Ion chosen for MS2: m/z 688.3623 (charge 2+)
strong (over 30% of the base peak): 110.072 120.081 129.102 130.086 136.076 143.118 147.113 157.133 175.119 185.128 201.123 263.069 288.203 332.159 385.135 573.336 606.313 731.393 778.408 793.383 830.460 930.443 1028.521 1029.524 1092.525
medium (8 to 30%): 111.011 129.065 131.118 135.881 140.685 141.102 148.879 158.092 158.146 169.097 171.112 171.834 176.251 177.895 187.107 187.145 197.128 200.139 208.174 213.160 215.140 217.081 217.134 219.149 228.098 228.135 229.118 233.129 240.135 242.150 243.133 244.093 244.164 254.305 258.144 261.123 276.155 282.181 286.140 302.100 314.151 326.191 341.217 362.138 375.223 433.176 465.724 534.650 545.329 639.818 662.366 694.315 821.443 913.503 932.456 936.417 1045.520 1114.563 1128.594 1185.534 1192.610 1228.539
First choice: IAVDM[+15.9949]VGEGLVEK (confidence 99%)
Calculated mass: 1374.7065 Da
Error: +2.6 ppm
Explained intensity: 32%
Backbone bonds with an ion: 8 of 12
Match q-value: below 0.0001
Stretches of unproven order: I1-A2, D4-M5, G7-E8, G9-L10
Assigned peaks: 129.102 -> y1-H2O, 130.086 -> y1-NH3, 147.113 -> y1, 157.133 -> a2, 185.128 -> b2, 244.093 -> int(GEG), 258.144 -> y2-H2O, 276.155 -> y2, 286.140 -> int(AVD), 362.138 -> int(VDM[+15.9949]), 375.223 -> y3, 433.176 -> int(AVDM[+15.9949]), 545.329 -> y5, 731.393 -> y7, 830.460 -> y8, 913.503 -> y9-CH4SO, 1028.521 -> y10-CH4SO, 1029.524 -> y10-CH4SO isotope, 1092.525 -> y10

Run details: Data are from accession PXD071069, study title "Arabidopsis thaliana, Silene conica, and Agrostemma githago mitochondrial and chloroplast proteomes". The sample: organism: Arabidopsis thaliana; strain: Col-0; material: purified chloroplasts from rosette leaves; time: about 9 weeks after sowing; medium: potting mix, short day (10 h light); extract: PreOmics iST lysis, S-trap tryptic digest. Peptides were produced with trypsin as the protease. Mass spectrometer: Q Exactive HF. Fragmentation method: HCD.